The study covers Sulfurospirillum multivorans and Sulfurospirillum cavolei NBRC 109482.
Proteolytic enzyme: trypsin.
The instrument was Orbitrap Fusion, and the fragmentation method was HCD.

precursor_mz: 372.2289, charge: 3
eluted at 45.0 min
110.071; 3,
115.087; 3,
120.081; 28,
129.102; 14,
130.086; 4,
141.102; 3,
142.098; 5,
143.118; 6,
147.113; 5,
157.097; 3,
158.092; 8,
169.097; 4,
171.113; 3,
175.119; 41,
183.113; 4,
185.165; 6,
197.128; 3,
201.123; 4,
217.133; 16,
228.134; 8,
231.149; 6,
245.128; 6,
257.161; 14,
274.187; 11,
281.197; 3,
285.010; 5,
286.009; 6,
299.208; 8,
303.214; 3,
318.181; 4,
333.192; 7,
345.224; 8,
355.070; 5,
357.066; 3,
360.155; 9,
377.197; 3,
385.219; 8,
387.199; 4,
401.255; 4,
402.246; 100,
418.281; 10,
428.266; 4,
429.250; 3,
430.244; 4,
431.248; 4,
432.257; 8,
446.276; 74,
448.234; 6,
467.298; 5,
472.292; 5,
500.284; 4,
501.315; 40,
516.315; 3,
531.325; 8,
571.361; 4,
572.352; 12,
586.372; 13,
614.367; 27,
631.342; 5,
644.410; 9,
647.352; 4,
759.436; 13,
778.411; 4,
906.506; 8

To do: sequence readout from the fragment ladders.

The precursor m/z of 372.2289 at charge 3+ translates to a neutral mass of 1113.665 Da.

Reading the y ions from the C-terminus, with water plus a proton (19.018) as the start:
y1 175.119: +156.101 = R
y2 274.187: +99.068 = V
y3 345.224: +71.037 = A
y4 402.246: +57.022 = G
y5 501.315: +99.069 = V
y6 572.352: +71.037 = A
MH+ minus the last y ion: 542.32 = a gap, left open

From the N-terminus, the b series, with one proton (1.007) as its origin:
b(n) 299.208: +298.201 = a gap, left open
b(n) 446.276: +147.068 = F
b(n) 614.367: +168.091 = a gap, perhaps A + P

Given the precursor mass, the b ion at 446.276 and the y ion at 572.352 break bonds that are 97.05 apart: P

That gives <gap 298.201>FPAVGAVR; these steps do not settle the rest.

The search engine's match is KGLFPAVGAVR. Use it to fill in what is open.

- KGL: calculated 298.200, observed 298.201
Calculated mass 1113.666 Da; observed 1113.665 Da.

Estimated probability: 0.99
Interpreted peaks:
imm F: 120.081
internal VG-CO: 129.102
b3-H2O++: 141.102
internal GL-CO: 143.118
internal VG: 157.097
y1-NH3: 158.092
b2-NH3: 169.097
internal GL: 171.113
y1: 175.119
internal FP-CO: 217.133
internal AVG: 228.134
internal FP: 245.128
y2-NH3: 257.161
y2: 274.187
b3-H2O: 281.197
b3: 299.208
internal GLF: 318.181
y3: 345.224
y4-NH3: 385.219
y4: 402.246
a4: 418.281
b4-H2O: 428.266
b4-NH3: 429.250
b4: 446.276
y5: 501.315
y6: 572.352
a6: 586.372
b6: 614.367
Likely interfering peptide: LPFDIVERK, charge 3, m/z 372.89; its peaks: y1 147.113, y2 303.214, y3 432.257, y4 531.325, y5 644.410, y6 759.436, y7 906.506